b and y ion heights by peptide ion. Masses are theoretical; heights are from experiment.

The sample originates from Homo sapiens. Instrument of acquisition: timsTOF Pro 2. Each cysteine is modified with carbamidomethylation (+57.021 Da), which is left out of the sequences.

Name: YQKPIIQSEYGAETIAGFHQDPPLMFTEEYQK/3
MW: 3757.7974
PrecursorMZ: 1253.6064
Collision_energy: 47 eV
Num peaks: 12
420.2242 999 b3
438.2347 878 y3
743.4451 439 b6
797.3676 229 y6
871.5036 433 b7
944.4360 732 y7
1019.4724 757 y17 2+
1191.0596 445 y20 2+
1250.6416 763 b10
1378.7002 146 b12
1382.6660 255 y11
1565.2291 172 y27 2+

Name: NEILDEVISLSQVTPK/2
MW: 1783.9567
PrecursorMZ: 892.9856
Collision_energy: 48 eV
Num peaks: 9
357.1768 999 b3
470.2609 587 b4
585.2878 662 b5
659.3723 546 y6
714.3304 587 b6
859.4883 441 y8
972.5724 418 y9
1071.6409 337 y10
1315.7103 134 y12

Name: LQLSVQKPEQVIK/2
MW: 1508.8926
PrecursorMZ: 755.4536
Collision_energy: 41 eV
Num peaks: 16
355.2340 673 b3
359.2653 466 y3
442.2660 386 b4
487.3239 413 y4
541.3344 999 b5
616.3665 586 y5
669.3930 819 b6
713.4192 679 y6
797.4880 293 b7
841.5142 886 y7
894.5407 733 b8
969.5728 593 y8
1068.6411 699 y9
1155.6732 659 y10
1250.7103 420 b11
1268.7573 400 y11

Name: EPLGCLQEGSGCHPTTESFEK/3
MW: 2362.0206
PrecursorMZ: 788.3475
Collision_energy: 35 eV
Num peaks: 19
469.7269 999 y8 2+
538.2563 999 y9 2+
618.2717 331 y10 2+
639.2985 763 y5
646.7824 851 y11 2+
670.3229 547 b6
690.2985 547 y12 2+
713.2979 918 b13 2+
718.8092 904 y13 2+
740.3461 500 y6
783.3304 797 y14 2+
798.3815 324 b7
847.3597 763 y15 2+
903.9018 580 y16 2+
927.4241 614 b8
938.4465 668 y8
983.9171 419 y17 2+
1012.4279 702 y18 2+
1068.9698 169 y19 2+

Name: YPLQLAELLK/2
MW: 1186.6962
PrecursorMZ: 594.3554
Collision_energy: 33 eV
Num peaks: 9
373.2809 779 y3
502.3235 999 y4
573.3607 397 y5
686.3872 668 b6
686.4447 448 y6
814.5033 610 y7
815.4298 595 b7
927.5873 602 y8
1024.6401 536 y9

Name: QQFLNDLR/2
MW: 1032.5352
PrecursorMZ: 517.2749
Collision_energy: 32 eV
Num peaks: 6
288.2030 999 y2
403.2299 250 y3
517.2729 818 y4
517.2769 689 b4
630.3569 590 y5
777.4254 704 y6

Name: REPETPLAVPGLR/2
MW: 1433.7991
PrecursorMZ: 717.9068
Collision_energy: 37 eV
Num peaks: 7
442.2773 814 y4
512.2463 865 b4
613.2940 823 b5
822.5196 798 y8
894.4680 999 b8
993.5364 907 b9
1147.6106 302 b11

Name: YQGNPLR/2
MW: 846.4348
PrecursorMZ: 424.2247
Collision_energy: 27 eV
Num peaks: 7
288.2030 623 y2
349.1506 817 b3
385.2558 976 y3
463.1936 799 b4
499.2987 429 y4
556.3202 999 y5
560.2463 764 b5

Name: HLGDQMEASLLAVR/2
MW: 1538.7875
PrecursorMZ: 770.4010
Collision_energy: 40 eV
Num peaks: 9
458.3085 586 y4
551.2573 786 b5
571.3926 513 y5
682.2977 706 b6
858.5043 440 y8
1117.6034 999 y10
1266.6147 373 b12
1289.6519 466 y12
1402.7358 266 y13

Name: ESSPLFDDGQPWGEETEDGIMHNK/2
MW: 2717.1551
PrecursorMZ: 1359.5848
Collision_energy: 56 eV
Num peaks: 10
401.1667 934 b4
699.3607 459 y6
776.3461 590 b7
814.3876 999 y7
891.3730 565 b8
1076.4531 360 b10
1173.5059 279 b11
1359.5845 934 y12
1359.5852 884 b12
1642.7166 328 y14

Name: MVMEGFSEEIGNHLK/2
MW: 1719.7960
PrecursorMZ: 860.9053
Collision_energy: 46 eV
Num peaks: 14
231.1162 313 b2
397.2558 671 y3
491.1992 75 b4
511.2987 440 y4
548.2207 365 b5
568.3202 641 y5
681.4042 82 y6
810.4468 604 y7
939.4894 261 y8
1026.5215 999 y9
1173.5898 373 y10
1230.6113 879 y11
1359.6539 663 y12
1490.6945 328 y13

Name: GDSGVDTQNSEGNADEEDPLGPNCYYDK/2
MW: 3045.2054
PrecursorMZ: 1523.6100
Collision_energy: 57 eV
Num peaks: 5
531.2045 930 b6
959.3928 999 y7
1016.4142 792 y8
1090.4283 465 b11
1226.5510 172 y10

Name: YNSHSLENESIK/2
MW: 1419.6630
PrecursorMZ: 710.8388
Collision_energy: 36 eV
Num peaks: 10
476.2715 465 y4
589.2365 673 b5
590.3144 541 y5
702.3206 736 b6
831.3632 784 b7
832.4411 527 y7
919.4731 368 y8
945.4061 819 b8
1056.5320 999 y9
1074.4487 472 b9

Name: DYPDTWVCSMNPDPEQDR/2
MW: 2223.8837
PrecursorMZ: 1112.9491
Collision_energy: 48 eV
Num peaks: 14
418.2045 163 y3
547.2471 292 y4
592.2249 529 b5
644.2998 999 y5
759.3268 579 y6
778.3043 608 b6
856.3795 698 y7
877.3727 430 b7
970.4225 836 y8
1037.4033 282 b8
1101.4629 311 y9
1348.5256 163 y11
1447.5940 223 y12
1581.5985 124 b13